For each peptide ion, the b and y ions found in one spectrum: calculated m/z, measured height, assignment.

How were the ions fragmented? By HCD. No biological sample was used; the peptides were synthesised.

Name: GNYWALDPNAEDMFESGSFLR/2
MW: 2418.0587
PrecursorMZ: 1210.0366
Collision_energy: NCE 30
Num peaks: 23
172.072 16 b2
175.119 7 y1
288.203 3 y2
335.135 51 b3
521.214 18 b4
522.303 2 y4
579.325 2 y5
592.251 26 b5
666.357 25 y6
705.336 18 b6
795.400 13 y7
800.359 10 y14(2+)
820.362 4 b7
942.468 13 y8
1073.508 22 y9
1188.535 14 y10
1317.578 10 y11
1388.615 4 y12
1502.658 3 y13
1599.711 100 y14
1714.738 18 y15
1827.822 9 y16
1898.859 4 y17

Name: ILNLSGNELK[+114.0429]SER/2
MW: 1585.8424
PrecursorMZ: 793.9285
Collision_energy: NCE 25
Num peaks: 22
175.119 6 y1
227.175 20 b2
304.162 4 y2
341.218 52 b3
391.194 25 y3
454.302 14 b4
541.334 9 b5
567.281 7 y9(2+)
623.823 10 y10(2+)
633.331 12 y4
680.844 55 y11(2+)
737.386 20 y12(2+)
746.416 12 y5
841.441 6 b8
875.458 11 y6
954.525 4 b9
989.501 11 y7
1046.522 59 y8
1133.555 100 y9
1196.663 9 b10
1246.639 24 y10
1360.682 24 y11

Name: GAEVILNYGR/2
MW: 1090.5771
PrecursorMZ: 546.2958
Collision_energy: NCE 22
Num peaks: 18
129.066 20 b2
175.119 2 y1
232.140 8 y2
258.108 52 b3
357.177 59 b4
368.211 4 y6(2+)
395.204 14 y3
417.745 4 y7(2+)
470.261 36 b5
482.267 10 y8(2+)
509.247 51 y4
583.345 14 b6
622.331 100 y5
697.388 2 b7
735.415 91 y6
834.483 27 y7
860.451 2 b8
963.526 4 y8

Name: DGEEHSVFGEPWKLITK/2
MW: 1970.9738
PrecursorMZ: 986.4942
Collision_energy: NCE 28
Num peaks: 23
147.113 13 y1
248.160 43 y2
361.245 35 y3
474.329 29 y4
568.200 49 b5
602.424 11 y5
655.232 40 b6
749.833 13 b13(2+)
754.300 35 b7
771.427 73 y13(2+)
806.376 92 b14(2+)
835.949 25 y14(2+)
862.918 68 b15(2+)
885.556 50 y7
901.369 45 b8
913.441 73 b16(2+)
928.981 100 y16(2+)
1014.598 7 y8
1071.620 38 y9
1087.433 64 b10
1218.688 50 y10
1317.757 11 y11
1370.565 8 b12

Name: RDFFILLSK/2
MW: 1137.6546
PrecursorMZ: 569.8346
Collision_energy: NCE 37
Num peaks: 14
147.113 32 y1
234.145 67 y2
272.135 7 b2
283.640 1 b4(2+)
340.182 3 b5(2+)
347.229 16 y3
396.724 2 b6(2+)
419.204 6 b3
460.313 5 y4
566.272 50 b4
679.356 98 b5
792.440 100 b6
905.524 24 b7
992.556 6 b8

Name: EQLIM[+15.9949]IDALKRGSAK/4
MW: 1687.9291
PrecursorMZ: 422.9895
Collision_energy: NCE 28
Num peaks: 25
147.113 13 y1
218.150 3 y2
258.108 10 b2
277.512 9 y8(3+)
315.854 6 y9(3+)
323.703 5 y6(2+)
353.549 9 y10(3+)
362.203 3 y4
371.193 11 b3
380.245 12 y7(2+)
402.561 42 y11(3+)
415.764 58 y8(2+)
440.255 73 y12(3+)
473.277 100 y9(2+)
477.950 21 y13(3+)
484.277 12 b4
518.305 4 y5
529.819 93 y10(2+)
603.337 97 y11(2+)
631.312 3 b5
646.399 5 y6
659.879 15 y12(2+)
759.484 2 y7
830.521 4 y8
945.548 4 y9

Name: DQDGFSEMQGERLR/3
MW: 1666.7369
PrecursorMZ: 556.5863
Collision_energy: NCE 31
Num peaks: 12
175.119 10 y1
244.093 13 b2
288.203 2 y2
315.688 1 y5(2+)
359.120 2 b3
379.717 2 y6(2+)
445.237 17 y7(2+)
509.759 8 y8(2+)
553.275 45 y9(2+)
626.809 15 y10(2+)
655.320 67 y11(2+)
712.833 100 y12(2+)

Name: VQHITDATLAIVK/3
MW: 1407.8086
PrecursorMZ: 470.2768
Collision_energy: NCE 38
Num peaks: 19
147.113 74 y1
228.134 9 b2
246.181 94 y2
290.166 8 b5(2+)
347.680 11 b6(2+)
359.265 34 y3
365.193 100 b3
383.198 9 b7(2+)
430.302 77 y4
478.277 26 b4
543.386 40 y5
579.325 10 b5
644.434 20 y6
694.352 27 b6
715.471 8 y7
765.389 18 b7
830.498 4 y8
866.437 8 b8
931.546 5 y9

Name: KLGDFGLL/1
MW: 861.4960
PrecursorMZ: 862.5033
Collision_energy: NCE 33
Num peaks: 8
242.186 9 b2
299.208 16 b3
302.207 6 y3
414.235 86 b4
561.303 37 b5
618.325 34 b6
731.409 100 b7
734.408 12 y7

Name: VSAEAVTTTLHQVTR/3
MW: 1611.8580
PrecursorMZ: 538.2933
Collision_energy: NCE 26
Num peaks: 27
175.119 3 y1
187.108 28 b2
258.145 4 b3
276.167 2 y2
320.680 2 y5(2+)
375.235 3 y3
377.222 1 y6(2+)
387.187 5 b4
427.746 3 y7(2+)
458.225 7 b5
478.270 9 y8(2+)
503.294 7 y4
528.793 40 y9(2+)
557.293 1 b6
578.328 38 y10(2+)
613.846 65 y11(2+)
640.353 17 y5
669.357 13 b13(2+)
678.367 45 y12(2+)
713.886 100 y13(2+)
753.437 8 y6
757.402 99 y14(2+)
854.484 9 y7
955.532 11 y8
1056.580 22 y9
1155.648 4 y10
1226.685 1 y11